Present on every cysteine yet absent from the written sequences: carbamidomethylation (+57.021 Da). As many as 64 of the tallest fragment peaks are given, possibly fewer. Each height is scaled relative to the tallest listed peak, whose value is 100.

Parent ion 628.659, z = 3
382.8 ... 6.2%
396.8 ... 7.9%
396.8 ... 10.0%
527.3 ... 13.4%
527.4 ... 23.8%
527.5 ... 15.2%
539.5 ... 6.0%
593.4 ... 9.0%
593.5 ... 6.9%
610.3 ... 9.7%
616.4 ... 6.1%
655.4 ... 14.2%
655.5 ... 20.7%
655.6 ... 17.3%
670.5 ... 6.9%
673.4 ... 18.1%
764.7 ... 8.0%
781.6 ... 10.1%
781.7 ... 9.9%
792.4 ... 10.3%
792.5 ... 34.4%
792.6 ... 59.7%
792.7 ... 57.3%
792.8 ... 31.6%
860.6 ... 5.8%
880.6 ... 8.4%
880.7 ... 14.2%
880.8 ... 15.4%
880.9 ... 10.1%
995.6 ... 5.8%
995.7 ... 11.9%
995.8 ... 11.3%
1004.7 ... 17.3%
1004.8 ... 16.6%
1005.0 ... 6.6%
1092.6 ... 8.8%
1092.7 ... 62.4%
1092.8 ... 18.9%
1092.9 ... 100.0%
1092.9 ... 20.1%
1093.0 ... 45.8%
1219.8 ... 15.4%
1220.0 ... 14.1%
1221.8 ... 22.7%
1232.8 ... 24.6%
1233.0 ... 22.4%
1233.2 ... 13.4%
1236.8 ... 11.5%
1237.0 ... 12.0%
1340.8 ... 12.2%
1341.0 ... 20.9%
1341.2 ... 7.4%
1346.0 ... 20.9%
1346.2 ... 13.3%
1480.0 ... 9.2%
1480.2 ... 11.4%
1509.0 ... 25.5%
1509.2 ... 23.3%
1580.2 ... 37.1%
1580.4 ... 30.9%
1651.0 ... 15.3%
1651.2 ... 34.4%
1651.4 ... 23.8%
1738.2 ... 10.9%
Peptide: RLQEQHPDVEIYAASK
Assignment confidence: almost certain
Formula: C82H130N24O27; Explained intensity: 37%; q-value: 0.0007; From protein: Uracil phosphoribosyltransferase (upp, Q6MS86); Protein positions: 167-182; Observed mass: 1882.955 Da; Stretches of unproven order: R1-E4
Explained peaks: 396.8: b6²⁺, 527.4: b4, 539.5: y5, 655.5: b5, 670.5: y12-H2O²⁺, 673.4: b11²⁺, 781.6: y7, 792.6: b6, 860.6: b15-H2O²⁺, 880.8: y8, 995.7: y9, 1004.7: b8, 1092.9: y10, 1232.8: b10, 1346.0: b11, 1509.0: b12, 1580.2: b13, 1651.2: b14, 1738.2: b15

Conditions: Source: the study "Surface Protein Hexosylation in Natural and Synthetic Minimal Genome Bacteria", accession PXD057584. The study covers Mycoplasmoides genitalium G37 and Mycoplasma mycoides subsp. capri str. GM12. Sample details: strain: JCVI-Syn3A; material: membrane-enriched cell fraction; genotype: synthetic minimal genome; medium: SP4 medium with 3 mg/mL maltose; time: stationary phase; extract: trypsin/Lys-C digest, C18 cleanup. Protease for the digest: trypsin. Instrument | LTQ Orbitrap Velos Pro. MS2 resolution: low (0.5 m/z tolerance).